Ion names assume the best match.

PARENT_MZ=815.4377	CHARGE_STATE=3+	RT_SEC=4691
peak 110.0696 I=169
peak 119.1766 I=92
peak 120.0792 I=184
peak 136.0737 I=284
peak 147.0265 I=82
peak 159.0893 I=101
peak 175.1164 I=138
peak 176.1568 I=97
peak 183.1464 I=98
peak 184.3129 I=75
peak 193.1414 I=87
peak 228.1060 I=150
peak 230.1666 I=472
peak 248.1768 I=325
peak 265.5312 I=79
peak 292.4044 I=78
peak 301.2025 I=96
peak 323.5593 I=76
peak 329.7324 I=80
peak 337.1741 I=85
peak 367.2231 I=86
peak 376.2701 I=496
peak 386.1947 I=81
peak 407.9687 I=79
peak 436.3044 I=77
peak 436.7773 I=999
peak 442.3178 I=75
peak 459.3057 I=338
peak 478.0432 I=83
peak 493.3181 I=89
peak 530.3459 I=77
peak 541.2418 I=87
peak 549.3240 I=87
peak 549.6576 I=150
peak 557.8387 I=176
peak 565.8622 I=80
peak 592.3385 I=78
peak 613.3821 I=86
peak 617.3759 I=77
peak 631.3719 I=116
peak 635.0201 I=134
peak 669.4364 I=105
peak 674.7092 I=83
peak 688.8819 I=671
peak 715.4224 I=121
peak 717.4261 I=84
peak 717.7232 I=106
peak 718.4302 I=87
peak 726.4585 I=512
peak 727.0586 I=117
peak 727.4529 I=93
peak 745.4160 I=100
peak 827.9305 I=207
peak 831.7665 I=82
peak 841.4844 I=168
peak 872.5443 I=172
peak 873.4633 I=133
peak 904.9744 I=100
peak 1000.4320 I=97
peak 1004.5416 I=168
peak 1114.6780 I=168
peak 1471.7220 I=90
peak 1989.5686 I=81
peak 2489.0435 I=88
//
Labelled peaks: {"y1 +K[+229.1629]": 376.27, "y4 2+ +PLM[+15.9949]": 367.22, "b1 +[+229.1629]-A": 301.20, "b2 2+ +K[+229.1629]": 329.73, "b4 +VD": 872.54, "b4 2+": 436.78, "b5 2+ +I": 493.32, "b6 +E": 1114.68, "b6 2+": 557.84, "b7 2+ +F": 631.37, "b8 2+ +D": 688.88, "b10 2+ +YD": 827.93, "b12 2+ +GP": 904.97, "y2-CH4SO": 459.31, "y4-CH4SO": 669.44, "y4-H2O": 715.42, "y5-CH4SO": 726.46, "y6-CH4SO": 841.48, "y7-CH4SO": 1004.54, "b6-NH3 2+": 549.32, "F immonium": 120.08, "Y immonium": 136.07, "cleaved tag": 230.17}
Suggested sequence: [+229.1629]-AK[+229.1629]VDIEFDYDGPLM[+15.9949]K[+229.1629] - high
Mass error: -14.9 ppm
Cleavages seen: 11 of 14
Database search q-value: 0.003
Source protein: 4-aminobutyrate aminotransferase, mitochondrial (Abat, P61922)
Residues: 33-47
Precursor neutral mass: 2443.291 Da
Termini: one end was not made by the enzyme
Stretches of unproven order: V3-D4, Y9-D10, L13-M14

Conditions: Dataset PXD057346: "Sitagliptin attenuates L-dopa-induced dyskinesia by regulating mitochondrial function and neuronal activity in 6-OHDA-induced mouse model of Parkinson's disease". Sample species: Mus musculus. Conditions of this sample: run type: fraction series; material: striatum; mixed conditions: vehicle + L-dopa and sitagliptin + L-dopa; fraction: fraction 01. Enzyme: trypsin. Fragment spectra were generated by HCD and measured on Orbitrap Exploris 240.